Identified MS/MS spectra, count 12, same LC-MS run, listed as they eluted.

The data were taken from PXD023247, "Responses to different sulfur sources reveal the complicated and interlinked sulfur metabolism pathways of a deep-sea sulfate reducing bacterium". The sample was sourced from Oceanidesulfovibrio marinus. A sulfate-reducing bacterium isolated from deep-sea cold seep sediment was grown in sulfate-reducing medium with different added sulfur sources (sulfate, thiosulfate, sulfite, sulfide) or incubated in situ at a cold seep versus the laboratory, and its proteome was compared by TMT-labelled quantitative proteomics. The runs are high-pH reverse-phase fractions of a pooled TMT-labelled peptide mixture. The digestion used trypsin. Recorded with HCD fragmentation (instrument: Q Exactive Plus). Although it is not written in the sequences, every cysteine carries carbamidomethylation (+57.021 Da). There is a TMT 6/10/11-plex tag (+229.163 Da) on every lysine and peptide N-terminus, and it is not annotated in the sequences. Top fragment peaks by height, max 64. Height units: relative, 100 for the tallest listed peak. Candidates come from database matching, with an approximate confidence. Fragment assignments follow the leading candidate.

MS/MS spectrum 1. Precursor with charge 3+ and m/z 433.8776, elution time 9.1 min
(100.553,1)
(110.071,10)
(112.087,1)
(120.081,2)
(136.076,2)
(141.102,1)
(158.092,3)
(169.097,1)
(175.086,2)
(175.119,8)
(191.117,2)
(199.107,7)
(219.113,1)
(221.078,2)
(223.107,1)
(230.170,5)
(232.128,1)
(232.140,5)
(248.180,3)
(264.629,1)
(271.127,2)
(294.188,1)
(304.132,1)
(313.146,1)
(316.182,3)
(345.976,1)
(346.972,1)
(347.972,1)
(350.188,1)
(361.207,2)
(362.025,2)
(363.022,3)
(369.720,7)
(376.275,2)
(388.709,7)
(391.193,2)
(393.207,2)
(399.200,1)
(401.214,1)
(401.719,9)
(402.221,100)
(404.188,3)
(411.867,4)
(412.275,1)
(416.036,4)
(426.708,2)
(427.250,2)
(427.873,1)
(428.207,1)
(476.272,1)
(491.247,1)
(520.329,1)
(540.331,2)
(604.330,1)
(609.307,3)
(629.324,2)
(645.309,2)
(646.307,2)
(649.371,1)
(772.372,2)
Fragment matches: y1 (175.119), y3 (391.193), y4++ (264.629), b4 (772.372), y1-NH3 (158.092), parent-H2O+++ (427.873), parent-NH3+++ (428.207), Imm-H (110.071), Imm-R-NH3 (112.087), Imm-Y (136.076), whole tag (230.170)
Leading candidate: YYTDHSER, probability 90%

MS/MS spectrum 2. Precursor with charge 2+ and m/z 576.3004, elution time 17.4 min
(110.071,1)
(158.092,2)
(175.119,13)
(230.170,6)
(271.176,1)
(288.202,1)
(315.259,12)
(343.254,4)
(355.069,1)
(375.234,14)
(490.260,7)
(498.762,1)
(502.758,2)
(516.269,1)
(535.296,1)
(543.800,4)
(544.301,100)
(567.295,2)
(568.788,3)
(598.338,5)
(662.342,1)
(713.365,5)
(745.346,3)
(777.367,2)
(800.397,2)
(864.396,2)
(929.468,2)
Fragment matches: y1 (175.119), y2 (288.202), y3 (375.234), y4 (490.260), b1 (343.254), b4 (662.342), b5 (777.367), b6 (864.396), y1-NH3 (158.092), y2-NH3 (271.176), y7-CH4SO (745.346), b4-CH4SO (598.338), b5-CH4SO (713.365), b6-CH4SO (800.397), a1 (315.259), parent-CH4SO++ (544.301), parent-H2O++ (567.295), whole tag (230.170)
Leading candidate: IM[+15.9949]GDDSIR, probability 99%

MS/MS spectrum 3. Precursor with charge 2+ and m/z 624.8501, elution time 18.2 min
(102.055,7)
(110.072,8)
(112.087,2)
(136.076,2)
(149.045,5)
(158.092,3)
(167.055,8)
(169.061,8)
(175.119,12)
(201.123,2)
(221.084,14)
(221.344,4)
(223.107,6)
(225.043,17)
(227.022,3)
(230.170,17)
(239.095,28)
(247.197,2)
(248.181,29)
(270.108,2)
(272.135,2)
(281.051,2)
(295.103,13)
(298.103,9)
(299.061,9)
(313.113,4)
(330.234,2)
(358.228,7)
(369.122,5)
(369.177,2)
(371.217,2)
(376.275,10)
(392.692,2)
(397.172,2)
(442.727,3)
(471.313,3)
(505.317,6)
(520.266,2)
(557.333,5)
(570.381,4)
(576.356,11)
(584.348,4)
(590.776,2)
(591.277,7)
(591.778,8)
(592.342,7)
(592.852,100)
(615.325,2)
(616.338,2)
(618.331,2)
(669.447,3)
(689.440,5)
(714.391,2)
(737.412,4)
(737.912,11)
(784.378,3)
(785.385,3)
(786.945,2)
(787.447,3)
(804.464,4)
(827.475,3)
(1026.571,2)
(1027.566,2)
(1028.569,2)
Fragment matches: y1 (175.119), b1 (358.228), b2 (471.313), b3 (570.381), b4 (669.447), y1-NH3 (158.092), y2-NH3 (272.135), y6-CH4SO (615.325), y7-CH4SO (714.391), y8-CH4SO (827.475), a1 (330.234), parent-CH4SO++ (592.852), parent-NH3++ (616.338), Imm-R-NH3 (112.087), whole tag (230.170)
Leading candidate: QLVVSGM[+15.9949]NR, probability 90%

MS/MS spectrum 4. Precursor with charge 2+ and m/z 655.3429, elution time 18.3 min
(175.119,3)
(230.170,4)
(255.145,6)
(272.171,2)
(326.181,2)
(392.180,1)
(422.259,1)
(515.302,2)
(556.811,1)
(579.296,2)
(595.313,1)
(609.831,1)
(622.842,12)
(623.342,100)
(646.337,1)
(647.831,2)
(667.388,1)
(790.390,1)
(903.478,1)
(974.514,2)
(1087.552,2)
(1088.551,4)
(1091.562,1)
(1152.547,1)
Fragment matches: y1 (175.119), y2 (272.171), b3 (579.296), y2-NH3 (255.145), y3-NH3 (326.181), y7-CH4SO (667.388), b6-CH4SO (790.390), b7-CH4SO (903.478), b8-CH4SO (974.514), a2 (422.259), parent-CH4SO++ (623.342), parent-H2O++ (646.337), whole tag (230.170)
Leading candidate: GYEGM[+15.9949]AIAPR, probability 90%

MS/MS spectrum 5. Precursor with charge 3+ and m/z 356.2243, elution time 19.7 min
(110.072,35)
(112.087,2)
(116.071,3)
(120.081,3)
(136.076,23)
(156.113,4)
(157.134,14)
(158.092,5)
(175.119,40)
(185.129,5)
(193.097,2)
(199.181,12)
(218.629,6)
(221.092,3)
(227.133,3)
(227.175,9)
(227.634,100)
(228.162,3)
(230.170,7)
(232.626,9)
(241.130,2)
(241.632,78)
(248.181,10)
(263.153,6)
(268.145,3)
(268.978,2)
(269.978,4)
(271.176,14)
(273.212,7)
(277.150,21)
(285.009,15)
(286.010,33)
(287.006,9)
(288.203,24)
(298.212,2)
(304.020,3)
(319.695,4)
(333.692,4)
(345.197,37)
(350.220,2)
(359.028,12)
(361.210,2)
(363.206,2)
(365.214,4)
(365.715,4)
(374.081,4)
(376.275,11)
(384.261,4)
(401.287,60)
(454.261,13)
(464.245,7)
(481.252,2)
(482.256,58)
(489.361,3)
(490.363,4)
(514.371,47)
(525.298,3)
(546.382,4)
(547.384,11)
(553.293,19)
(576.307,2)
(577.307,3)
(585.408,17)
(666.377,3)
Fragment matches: y1 (175.119), y2 (288.203), y3 (401.287), y4 (514.371), y5 (585.408), b1 (345.197), b2 (482.256), b2++ (241.632), b3 (553.293), b3++ (277.150), b4 (666.377), b4++ (333.692), y1-NH3 (158.092), y2-NH3 (271.176), y3-NH3 (384.261), b2-H2O (464.245), b2-H2O++ (232.626), b3-H2O++ (268.145), a2 (454.261), a3 (525.298), parent-H2O+++ (350.220), internal AL-CO (157.134), internal AL (185.129), internal LI-CO (199.181), internal LI (227.175), internal ALI (298.212), Imm-H (110.072), Imm-R-NH3 (112.087), whole tag (230.170)
Leading candidate: DHALIIR, probability 99%

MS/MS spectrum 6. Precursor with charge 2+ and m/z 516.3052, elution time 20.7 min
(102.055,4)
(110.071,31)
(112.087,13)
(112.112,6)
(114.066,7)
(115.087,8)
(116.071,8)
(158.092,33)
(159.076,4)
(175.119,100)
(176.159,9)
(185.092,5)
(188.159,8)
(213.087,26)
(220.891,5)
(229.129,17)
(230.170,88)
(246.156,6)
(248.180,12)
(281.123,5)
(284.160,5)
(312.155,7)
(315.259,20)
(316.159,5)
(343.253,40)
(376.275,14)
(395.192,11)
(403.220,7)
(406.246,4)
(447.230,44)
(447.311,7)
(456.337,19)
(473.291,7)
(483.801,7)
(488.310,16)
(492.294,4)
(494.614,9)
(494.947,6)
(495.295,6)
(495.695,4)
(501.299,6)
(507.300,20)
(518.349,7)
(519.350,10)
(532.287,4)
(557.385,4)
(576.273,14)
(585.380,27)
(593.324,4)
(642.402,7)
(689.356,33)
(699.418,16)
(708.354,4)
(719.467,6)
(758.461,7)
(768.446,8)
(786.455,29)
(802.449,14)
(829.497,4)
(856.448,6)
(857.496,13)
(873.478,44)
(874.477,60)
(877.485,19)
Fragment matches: y1 (175.119), y2 (246.156), y5 (447.230), y6 (576.273), y7 (689.356), b1 (343.253), b2 (456.337), b3 (585.380), b4 (642.402), b5 (699.418), b6 (786.455), b7 (857.496), y1-NH3 (158.092), y2-NH3 (229.129), y3-NH3 (316.159), b6-H2O (768.446), a1 (315.259), a3 (557.385), a6 (758.461), a7 (829.497), parent-H2O++ (507.300), internal SA (159.076), Imm-E (102.055), Imm-R-NH3 (112.087), whole tag (230.170)
Leading candidate: LLEGGSAR, probability 99%

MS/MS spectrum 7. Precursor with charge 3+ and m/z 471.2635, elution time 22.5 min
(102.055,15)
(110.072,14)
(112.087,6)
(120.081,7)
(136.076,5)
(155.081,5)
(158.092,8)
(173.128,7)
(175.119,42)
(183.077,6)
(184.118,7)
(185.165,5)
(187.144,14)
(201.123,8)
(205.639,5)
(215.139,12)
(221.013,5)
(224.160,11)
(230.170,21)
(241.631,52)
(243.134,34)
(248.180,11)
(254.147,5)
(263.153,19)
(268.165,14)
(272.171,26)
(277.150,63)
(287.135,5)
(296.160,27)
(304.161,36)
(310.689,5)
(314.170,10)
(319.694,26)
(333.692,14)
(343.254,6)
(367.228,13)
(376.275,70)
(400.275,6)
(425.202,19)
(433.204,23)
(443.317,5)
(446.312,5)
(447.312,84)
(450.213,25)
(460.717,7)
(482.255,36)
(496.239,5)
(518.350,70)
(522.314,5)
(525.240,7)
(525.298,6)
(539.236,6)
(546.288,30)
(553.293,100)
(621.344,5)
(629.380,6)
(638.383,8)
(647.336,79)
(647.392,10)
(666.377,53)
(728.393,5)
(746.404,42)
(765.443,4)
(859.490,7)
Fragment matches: y1 (175.119), y2 (304.161), y3 (433.204), y4 (546.288), y5 (647.336), y6 (746.404), y7 (859.490), b1 (367.228), b1++ (184.118), b2 (482.255), b2++ (241.631), b3 (553.293), b3++ (277.150), b4 (666.377), b4++ (333.692), b5 (765.443), y1-NH3 (158.092), y2-NH3 (287.135), y6-H2O (728.393), a3 (525.298), a4 (638.383), internal VT-CO (173.128), internal TL-CO (187.144), internal VT (201.123), internal TL (215.139), internal LE (243.134), Imm-E (102.055), Imm-H (110.072), Imm-R-NH3 (112.087), whole tag (230.170)
Leading candidate: HDAIVTLEER, probability 99%

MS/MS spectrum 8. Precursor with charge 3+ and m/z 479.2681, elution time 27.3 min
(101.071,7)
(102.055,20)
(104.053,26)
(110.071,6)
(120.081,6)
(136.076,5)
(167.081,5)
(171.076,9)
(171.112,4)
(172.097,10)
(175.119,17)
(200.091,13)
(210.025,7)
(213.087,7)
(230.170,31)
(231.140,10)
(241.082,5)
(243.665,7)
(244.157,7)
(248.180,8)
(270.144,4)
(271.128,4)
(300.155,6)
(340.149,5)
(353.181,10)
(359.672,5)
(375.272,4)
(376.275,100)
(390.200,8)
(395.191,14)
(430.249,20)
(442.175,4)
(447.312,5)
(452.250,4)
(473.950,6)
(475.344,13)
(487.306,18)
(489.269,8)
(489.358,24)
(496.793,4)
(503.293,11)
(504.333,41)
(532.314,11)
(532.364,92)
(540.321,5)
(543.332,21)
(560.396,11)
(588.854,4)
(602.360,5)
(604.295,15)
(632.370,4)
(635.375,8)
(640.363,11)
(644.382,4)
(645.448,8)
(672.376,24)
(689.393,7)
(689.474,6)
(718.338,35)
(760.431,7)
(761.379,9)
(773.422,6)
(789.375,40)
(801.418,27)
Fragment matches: y1 (376.275), y2 (504.333), y3 (635.375), b2 (430.249), b3 (543.332), b4 (672.376), b5 (801.418), y2-NH3 (487.306), y2-NH3++ (244.157), a4 (644.382), a5 (773.422), Imm-Q (101.071), Imm-E (102.055), Imm-M (104.053), whole tag (230.170)
Leading candidate: AELEEMQK, probability 99%
Apparently also in the isolation window: CVDNAIGVK/3 at m/z 478.61, with y2 (475.344), b2 (489.269), y3 (532.364), b3 (604.295), y4 (645.448), b4 (718.338), b5 (789.375)

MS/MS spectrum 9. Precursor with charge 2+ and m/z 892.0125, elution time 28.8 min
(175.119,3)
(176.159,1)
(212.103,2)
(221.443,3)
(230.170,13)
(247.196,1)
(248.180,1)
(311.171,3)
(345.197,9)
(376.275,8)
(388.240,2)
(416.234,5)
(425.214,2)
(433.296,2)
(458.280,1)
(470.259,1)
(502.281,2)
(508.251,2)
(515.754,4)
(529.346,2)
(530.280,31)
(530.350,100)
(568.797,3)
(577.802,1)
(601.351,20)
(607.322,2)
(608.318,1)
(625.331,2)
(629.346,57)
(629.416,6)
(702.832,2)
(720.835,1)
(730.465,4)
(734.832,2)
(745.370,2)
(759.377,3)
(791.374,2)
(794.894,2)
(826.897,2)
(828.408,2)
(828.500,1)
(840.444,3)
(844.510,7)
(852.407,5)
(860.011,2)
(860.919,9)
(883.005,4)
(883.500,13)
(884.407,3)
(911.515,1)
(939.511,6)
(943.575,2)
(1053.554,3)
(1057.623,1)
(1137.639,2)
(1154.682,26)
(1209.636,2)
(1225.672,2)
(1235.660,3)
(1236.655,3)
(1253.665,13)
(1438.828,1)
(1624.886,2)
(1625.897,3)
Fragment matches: y1 (376.275), y2 (433.296), y3 (530.350), y4 (629.416), y5 (730.465), y6 (844.510), y7 (943.575), y8 (1057.623), y9 (1154.682), y12 (1438.828), b1 (345.197), b2 (416.234), b3 (530.280), b4 (629.346), b6 (840.444), b7 (939.511), b8 (1053.554), b10 (1253.665), y9-NH3 (1137.639), b10-H2O (1235.660), b10-NH3 (1236.655), a2 (388.240), a3 (502.281), a4 (601.351), a7 (911.515), a10 (1225.672), parent-H2O++ (883.005), parent-NH3++ (883.500), internal PN (212.103), internal NVP (311.171), internal NVPN (425.214), internal PNVNTV (625.331), whole tag (230.170)
Leading candidate: DANVPNVNTVPGK, probability 99%

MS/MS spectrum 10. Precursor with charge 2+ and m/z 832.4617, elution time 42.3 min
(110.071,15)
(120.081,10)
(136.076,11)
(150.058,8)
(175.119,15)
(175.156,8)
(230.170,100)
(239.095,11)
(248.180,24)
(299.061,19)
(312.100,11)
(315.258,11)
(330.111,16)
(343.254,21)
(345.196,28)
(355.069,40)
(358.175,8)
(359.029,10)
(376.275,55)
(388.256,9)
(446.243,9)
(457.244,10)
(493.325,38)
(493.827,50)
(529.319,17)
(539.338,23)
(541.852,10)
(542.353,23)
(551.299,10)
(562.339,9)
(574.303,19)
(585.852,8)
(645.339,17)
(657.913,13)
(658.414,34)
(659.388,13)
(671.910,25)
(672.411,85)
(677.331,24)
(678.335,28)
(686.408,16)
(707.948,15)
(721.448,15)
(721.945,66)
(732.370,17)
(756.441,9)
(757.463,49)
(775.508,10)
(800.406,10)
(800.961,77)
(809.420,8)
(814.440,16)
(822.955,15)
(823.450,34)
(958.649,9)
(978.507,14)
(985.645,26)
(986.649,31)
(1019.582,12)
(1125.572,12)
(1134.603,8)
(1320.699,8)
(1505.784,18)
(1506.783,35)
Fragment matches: y1 (376.275), y2 (539.338), y3 (686.408), y6 (1019.582), b1 (345.196), b2 (446.243), b3 (574.303), b4 (645.339), b5 (732.370), b7 (978.507), b8 (1125.572), parent-H2O++ (823.450), Imm-F (120.081), Imm-Y (136.076), whole tag (230.170)
Leading candidate: DTQASVFFYK, probability 99%

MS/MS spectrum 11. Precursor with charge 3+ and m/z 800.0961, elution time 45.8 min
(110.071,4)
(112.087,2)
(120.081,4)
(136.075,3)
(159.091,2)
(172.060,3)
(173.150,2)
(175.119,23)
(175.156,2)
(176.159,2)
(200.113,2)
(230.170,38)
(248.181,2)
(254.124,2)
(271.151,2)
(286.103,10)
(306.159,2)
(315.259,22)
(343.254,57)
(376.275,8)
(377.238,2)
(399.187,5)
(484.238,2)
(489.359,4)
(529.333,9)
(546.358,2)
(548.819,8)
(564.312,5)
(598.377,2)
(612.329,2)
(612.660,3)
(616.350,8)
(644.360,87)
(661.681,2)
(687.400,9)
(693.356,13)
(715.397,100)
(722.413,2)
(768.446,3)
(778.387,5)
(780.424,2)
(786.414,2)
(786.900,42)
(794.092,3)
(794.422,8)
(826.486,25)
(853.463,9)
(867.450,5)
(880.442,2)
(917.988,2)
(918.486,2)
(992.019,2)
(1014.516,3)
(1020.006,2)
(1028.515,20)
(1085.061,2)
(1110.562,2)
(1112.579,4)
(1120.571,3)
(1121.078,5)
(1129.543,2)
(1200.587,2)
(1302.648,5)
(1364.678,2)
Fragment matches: y1 (175.119), y4 (564.312), y5 (693.356), y10 (1302.648), y12++ (786.900), y17++ (1028.515), b1 (343.254), b4 (598.377), b6 (826.486), b8++ (548.819), b11++ (722.413), b13++ (853.463), b14++ (917.988), b17++ (1112.579), y12-NH3++ (778.387), y17-NH3++ (1020.006), a1 (315.259), parent-H2O+++ (794.092), parent-NH3+++ (794.422), internal NR (271.151), internal PSALD (484.238), Imm-H (110.071), Imm-R-NH3 (112.087), Imm-F (120.081), whole tag (230.170), b14++ 13C (918.486)
Leading candidate: LPSALDNRPLHFDEFLER, probability 90%

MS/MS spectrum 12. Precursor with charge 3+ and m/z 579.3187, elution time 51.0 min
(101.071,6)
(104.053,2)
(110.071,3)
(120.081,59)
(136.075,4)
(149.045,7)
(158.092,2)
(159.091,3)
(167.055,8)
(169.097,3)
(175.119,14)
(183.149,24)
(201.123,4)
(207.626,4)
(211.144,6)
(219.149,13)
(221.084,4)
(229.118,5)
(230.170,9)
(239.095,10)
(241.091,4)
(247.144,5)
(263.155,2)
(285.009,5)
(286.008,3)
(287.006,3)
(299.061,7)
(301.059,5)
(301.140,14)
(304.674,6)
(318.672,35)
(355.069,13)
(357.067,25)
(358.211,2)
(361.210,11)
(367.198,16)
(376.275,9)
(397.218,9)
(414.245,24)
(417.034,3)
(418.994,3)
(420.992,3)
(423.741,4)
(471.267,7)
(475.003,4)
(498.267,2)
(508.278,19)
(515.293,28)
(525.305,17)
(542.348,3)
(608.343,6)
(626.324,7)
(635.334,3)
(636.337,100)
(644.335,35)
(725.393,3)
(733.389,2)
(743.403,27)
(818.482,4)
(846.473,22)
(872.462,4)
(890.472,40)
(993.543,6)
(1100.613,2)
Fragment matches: y1 (175.119), y4 (414.245), y4++ (207.626), y5 (515.293), y6 (644.335), y7 (743.403), y8 (890.472), y10 (1100.613), b1 (361.210), b2 (508.278), b3 (636.337), b4 (733.389), b5 (846.473), b6 (993.543), y1-NH3 (158.092), y4-NH3 (397.218), y5-NH3 (498.267), y6-H2O (626.324), y7-H2O (725.393), y8-H2O (872.462), a3 (608.343), a5 (818.482), internal PA (169.097), internal PL-CO (183.149), internal VE-CO (201.123), internal PL (211.144), internal FV-CO (219.149), internal VE (229.118), internal FV (247.144), internal PLF (358.211), Imm-Q (101.071), Imm-M (104.053), Imm-F (120.081), whole tag (230.170)
Leading candidate: MFQPLFVETPAAR, probability 99%